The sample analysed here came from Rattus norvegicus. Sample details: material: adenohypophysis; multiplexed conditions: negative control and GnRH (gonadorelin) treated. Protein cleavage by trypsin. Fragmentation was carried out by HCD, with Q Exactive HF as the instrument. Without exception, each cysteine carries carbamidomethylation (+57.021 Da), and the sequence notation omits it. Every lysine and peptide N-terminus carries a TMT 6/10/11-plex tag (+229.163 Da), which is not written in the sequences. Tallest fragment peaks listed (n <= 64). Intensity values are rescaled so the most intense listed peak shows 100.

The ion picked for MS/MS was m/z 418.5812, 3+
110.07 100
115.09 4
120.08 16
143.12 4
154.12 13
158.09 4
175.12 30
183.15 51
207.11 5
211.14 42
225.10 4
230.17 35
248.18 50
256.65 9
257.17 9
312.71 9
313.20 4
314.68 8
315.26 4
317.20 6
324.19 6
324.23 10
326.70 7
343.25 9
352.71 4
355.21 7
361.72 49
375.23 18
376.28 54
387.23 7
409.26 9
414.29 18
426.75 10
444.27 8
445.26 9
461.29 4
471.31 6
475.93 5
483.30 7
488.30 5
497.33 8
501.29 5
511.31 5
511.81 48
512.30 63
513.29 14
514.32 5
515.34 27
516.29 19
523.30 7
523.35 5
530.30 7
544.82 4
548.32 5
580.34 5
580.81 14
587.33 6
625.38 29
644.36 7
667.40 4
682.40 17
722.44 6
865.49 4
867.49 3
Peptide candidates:
1. GTGAAGSFK, fairly high, 90%
Monoisotopic mass: 1252.7181 Da
Error: +2.9 ppm
Share of listed intensity explained: 16%
Backbone bonds with an ion: 6 of 8
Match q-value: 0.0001
Source protein: Histone H1.1 (H1-1, D4A3K5)
Residues whose order the peaks leave open: G1-G3
What each peak is: imm. F = 120.08, cleaved tag = 230.17, y1 = 376.28, b3 = 445.26, a4 = 488.30, b4 = 516.29, y2 = 523.35, b5 = 587.33, b6 = 644.36, y4 = 667.40